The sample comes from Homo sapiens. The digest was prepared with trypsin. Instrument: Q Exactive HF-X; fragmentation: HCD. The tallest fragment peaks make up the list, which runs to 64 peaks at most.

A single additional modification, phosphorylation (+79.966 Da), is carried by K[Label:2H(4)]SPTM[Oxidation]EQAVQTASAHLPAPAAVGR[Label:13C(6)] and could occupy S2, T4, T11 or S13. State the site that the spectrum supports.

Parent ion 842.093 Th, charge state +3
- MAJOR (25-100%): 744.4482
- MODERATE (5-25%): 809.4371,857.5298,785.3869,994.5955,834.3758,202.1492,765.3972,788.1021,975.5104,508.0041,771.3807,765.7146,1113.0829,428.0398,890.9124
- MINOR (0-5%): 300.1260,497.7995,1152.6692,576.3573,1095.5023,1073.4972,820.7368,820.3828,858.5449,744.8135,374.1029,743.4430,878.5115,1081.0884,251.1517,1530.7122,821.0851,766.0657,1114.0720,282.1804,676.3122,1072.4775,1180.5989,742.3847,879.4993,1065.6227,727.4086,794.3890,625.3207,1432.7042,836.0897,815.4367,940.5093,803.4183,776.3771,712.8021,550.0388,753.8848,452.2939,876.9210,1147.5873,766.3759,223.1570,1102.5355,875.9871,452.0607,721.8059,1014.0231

Fits S2, not T4: b2 at 300.1260 and y22(2+) at 1113.0829. The evidence from b2 at 300.1260, b9 at 1072.4775 and y22(2+) at 1113.0829 fits S2 and not T11. b2 at 300.1260, y22(2+) at 1113.0829 and y12 at 1152.6692 can be matched with the modification on S2, but not with it on S13. The site is S2: K[Label:2H(4)]S[Phospho]PTM[Oxidation]EQAVQTASAHLPAPAAVGR[Label:13C(6)].

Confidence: near certain
Ions assigned:
b2-H3PO4 202.1492
HL-CO internal 223.1570
HL internal 251.1517
LPA internal 282.1804
b2 300.1260
y10(2+) 497.7995
y6 576.3573
b13-NH3(2+) 721.8059
y22(3+) 742.3847
y8 744.4482
b15-H3PO4(2+) 785.3869
precursor-H3PO4(3+) 809.4371
b15(2+) 834.3758
precursor-H2O(3+) 836.0897
y9 857.5298
y18(2+) 875.9871
b16(2+) 890.9124
y19(2+) 940.5093
y10 994.5955
y20(2+) 1014.0231
y11 1065.6227
b9 1072.4775
b10-H3PO4 1102.5355
y22(2+) 1113.0829
y23-H3PO4(2+) 1147.5873
y12 1152.6692
b14-H3PO4 1432.7042